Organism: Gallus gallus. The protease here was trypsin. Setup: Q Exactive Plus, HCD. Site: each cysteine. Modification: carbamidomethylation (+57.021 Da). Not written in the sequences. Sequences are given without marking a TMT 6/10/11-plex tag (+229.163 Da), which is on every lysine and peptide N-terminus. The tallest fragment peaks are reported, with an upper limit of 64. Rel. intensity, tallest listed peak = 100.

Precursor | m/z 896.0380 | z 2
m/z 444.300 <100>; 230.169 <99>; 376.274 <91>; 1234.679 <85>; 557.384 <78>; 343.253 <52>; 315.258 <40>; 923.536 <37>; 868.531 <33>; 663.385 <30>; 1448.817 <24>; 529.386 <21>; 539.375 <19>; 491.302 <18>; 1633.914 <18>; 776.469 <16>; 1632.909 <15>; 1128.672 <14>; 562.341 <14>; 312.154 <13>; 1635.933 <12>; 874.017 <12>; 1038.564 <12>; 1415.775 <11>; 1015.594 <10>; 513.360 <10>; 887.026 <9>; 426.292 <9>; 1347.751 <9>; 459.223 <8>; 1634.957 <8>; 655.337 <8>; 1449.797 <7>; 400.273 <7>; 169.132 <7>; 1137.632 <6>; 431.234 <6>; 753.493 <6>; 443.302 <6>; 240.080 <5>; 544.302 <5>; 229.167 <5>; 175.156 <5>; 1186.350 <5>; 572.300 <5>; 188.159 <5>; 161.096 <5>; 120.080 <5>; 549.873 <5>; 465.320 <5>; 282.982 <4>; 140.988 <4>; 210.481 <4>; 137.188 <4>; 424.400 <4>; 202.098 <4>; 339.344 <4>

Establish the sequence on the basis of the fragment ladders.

The neutral mass of the precursor (m/z 896.0380, 2+) is 1790.061 Da.

y series, C-terminal residue first, counted from water plus a proton (19.018):
y1 376.274: +357.256 = K(+229.16)
y2 491.302: +115.028 = D
y3 562.341: +71.039 = A
y4 663.385: +101.044 = T
y5 776.469: +113.084 = L/I
y6 923.536: +147.067 = F
y7 1038.564: +115.028 = D
y8 1137.632: +99.068 = V
y9 1234.679: +97.047 = P
y11 1448.817: +214.138 = a gap, perhaps L/I + T
The whole peptide (MH+) lies 342.25 above the last y ion, matching L/I with the terminal +229.16

b series, read from the N-terminus, beginning at a proton (1.007):
b1 343.253: +342.246 = L/I with the terminal +229.16
b2 444.300: +101.047 = T
b3 557.384: +113.084 = L/I
b? 868.531: +311.147 = a gap, not read here
b? 1015.594: +147.063 = F
b? 1128.672: +113.078 = L/I

Result: ITLPVDFITADK, 1790.060 Da (calculated). Telling L from I takes more than these masses.

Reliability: confident, 99%
Annotated peaks: y1 = 376.274; y2 = 491.302; y3 = 562.341; y4 = 663.385; y5 = 776.469; y6 = 923.536; y7 = 1038.564; y8 = 1137.632; y9 = 1234.679; y11 = 1448.817; b1 = 343.253; b2 = 444.300; b3 = 557.384; b6 = 868.531; b7 = 1015.594; b8 = 1128.672; b2-H2O = 426.292; b3-H2O = 539.375; a1 = 315.258; a3 = 529.386; p-H2O++ = 887.026; internal PVD = 312.154; internal PVDF = 459.223; imm(F) = 120.080; intact tag = 230.169